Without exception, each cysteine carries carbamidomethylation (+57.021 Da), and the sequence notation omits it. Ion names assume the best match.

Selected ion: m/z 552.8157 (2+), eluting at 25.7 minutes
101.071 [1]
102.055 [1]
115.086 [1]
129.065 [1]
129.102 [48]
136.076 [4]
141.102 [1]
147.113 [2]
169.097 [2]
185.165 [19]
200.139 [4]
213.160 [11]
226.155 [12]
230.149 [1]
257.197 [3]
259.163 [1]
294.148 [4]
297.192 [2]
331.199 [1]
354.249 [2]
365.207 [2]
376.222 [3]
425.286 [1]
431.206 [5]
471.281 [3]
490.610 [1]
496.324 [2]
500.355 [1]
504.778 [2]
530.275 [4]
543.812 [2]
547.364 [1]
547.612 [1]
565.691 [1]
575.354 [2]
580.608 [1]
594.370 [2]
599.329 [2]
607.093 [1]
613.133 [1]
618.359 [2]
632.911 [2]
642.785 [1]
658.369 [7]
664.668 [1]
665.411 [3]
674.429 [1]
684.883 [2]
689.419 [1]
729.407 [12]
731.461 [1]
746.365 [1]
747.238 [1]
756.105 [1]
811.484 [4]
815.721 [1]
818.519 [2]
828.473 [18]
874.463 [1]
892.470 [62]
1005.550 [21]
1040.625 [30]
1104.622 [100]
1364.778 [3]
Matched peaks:
129.102  y1-H2O+
136.076  immonium Y
147.113  y1+
185.165  a2+
213.160  b2+
230.149  y2-CH4SO+
294.148  y2+
365.207  y6++
376.222  b3+
431.206  y3+
530.275  y4+
543.812  precursor-H2O++
575.354  b5+
594.370  y5-CH4SO+
658.369  y5+
665.411  y6-CH4SO+
674.429  b6+
729.407  y6+
811.484  b7+
828.473  y7-CH4SO+
892.470  y7+
1005.550  y8+
1104.622  precursor+
Candidates: {"VLYAKVHM[+15.9949]K": "99%"}
Monoisotopic mass: 1103.6161 Da; Backbone bonds with an ion: 8 of 8; Source protein: Activating signal cointegrator 1 complex subunit 1 (ASCC1, Q8N9N2); Location: 264-272

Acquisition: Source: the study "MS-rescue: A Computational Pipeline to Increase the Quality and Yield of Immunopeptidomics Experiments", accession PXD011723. The biological source of the sample is Homo sapiens. Enzyme: none (no digestion step). Instrument = Orbitrap Fusion Lumos.